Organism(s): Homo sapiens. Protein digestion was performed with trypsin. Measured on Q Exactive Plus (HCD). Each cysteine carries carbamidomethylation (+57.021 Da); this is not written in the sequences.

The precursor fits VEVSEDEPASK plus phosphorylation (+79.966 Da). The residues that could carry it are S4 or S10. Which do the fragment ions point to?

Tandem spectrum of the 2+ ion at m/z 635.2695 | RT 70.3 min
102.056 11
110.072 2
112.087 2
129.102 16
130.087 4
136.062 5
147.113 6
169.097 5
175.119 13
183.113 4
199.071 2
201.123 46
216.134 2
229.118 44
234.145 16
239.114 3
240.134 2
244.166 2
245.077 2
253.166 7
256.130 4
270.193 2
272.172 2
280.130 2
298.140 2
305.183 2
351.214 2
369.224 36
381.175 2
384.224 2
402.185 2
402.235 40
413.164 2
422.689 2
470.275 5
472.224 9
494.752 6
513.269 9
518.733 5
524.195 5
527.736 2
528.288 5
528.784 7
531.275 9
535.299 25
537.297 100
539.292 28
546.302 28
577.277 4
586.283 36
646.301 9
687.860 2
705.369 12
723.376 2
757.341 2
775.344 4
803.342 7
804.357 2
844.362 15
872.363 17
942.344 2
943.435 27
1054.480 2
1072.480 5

Supporting ion data: y2 at 234.145, y4 at 402.235 and y6 at 646.301. Fit: S4, not S10. S4 is the site: VEVS[+79.9663]EDEPASK.

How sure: 99%
Fragment assignments: 102.056 (imm E), 129.102 (y1-H2O), 130.087 (y1-NH3), 147.113 (y1), 169.097 (internal PA), 201.123 (a2), 216.134 (y2-H2O), 229.118 (b2), 234.145 (y2), 245.077 (internal ED), 256.130 (internal PAS), 280.130 (internal EPA-H2O), 298.140 (internal EPA), 305.183 (y3), 384.224 (y4-H2O), 402.235 (y4), 413.164 (internal DEPA), 422.689 (y8-H3PO4++), 472.224 (y9-H3PO4++), 513.269 (y5-H2O), 531.275 (y5), 586.283 (precursor-H3PO4++), 646.301 (y6), 757.341 (y7-H2O), 775.344 (y7), 844.362 (y8-H3PO4), 942.344 (y8), 943.435 (y9-H3PO4), 1072.480 (y10-H3PO4)